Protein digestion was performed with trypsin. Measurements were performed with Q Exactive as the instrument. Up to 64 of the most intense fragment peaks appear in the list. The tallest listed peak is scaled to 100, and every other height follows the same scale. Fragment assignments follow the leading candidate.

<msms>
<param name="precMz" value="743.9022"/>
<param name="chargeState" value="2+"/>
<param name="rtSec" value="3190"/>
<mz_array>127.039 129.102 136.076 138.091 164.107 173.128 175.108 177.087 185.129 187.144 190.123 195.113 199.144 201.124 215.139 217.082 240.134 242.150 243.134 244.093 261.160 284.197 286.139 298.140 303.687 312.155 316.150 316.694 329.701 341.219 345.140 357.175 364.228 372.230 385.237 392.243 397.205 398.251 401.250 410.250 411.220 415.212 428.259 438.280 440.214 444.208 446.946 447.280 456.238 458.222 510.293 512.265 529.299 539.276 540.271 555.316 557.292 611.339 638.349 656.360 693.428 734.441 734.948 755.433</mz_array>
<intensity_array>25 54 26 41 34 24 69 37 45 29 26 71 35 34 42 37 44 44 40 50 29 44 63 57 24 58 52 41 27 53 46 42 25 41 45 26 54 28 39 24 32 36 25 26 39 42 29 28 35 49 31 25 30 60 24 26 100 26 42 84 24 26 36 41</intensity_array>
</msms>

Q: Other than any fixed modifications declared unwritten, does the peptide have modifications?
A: Nope.

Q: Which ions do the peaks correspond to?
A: 175.108 y2 | 201.124 b2 | 316.150 b3 | 444.208 b5 | 557.292 b6 | 656.360 b7 | 755.433 b8 | 286.139 y3-H2O | 298.140 b3-H2O | 638.349 b7-H2O | 173.128 a2 | 529.299 a6 | 242.150 int GAL | 244.093 int DGA | 284.197 int ALV | 341.219 int GALV | 345.140 int TDGA | 357.175 int DGAL

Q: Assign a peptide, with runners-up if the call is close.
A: VTDGALVVVDTIEGV
Probability: 0.99

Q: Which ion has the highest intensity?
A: m/z: 557.292 | Ion: b6 | Description: the first 6 residues (VTDGAL), charge 1+